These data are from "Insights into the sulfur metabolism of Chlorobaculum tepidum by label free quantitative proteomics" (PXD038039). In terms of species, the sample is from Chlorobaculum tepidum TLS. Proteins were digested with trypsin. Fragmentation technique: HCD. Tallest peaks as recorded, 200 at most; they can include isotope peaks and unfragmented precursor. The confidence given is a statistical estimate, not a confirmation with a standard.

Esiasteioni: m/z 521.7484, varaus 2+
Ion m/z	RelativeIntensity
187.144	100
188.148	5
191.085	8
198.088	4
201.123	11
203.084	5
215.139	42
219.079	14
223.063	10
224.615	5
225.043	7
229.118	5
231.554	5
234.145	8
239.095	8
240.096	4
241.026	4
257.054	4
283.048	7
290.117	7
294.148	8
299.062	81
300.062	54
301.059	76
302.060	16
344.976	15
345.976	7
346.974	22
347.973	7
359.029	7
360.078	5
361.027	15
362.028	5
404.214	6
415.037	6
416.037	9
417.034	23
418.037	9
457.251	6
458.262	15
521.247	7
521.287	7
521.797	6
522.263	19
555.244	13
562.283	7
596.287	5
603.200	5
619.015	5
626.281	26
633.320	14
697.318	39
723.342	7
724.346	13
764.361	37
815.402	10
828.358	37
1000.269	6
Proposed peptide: TLMAASSM(ox)SK, secure, 99%
Molecular formula: C41H75N11O16S2 | Monoisotopic mass: 1041.4835 Da | Precursor mass error: -1.2 ppm | Bonds covered: 5 of 9 | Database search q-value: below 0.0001 | Taxon: Chlorobaculum tepidum | Order not fixed by the main ion series: T1-L2, S6-M8, S9-K10
Matched peaks: 187.144 a2 | 215.139 b2 | 697.318 y7 | 764.361 y8-CH4SO | 828.358 y8 | 626.281 y6 | 633.320 y7-CH4SO | 555.244 y5 | 234.145 y2 | 562.283 y6-CH4SO | 404.214 y4-CH4SO | 188.148 a2 isotope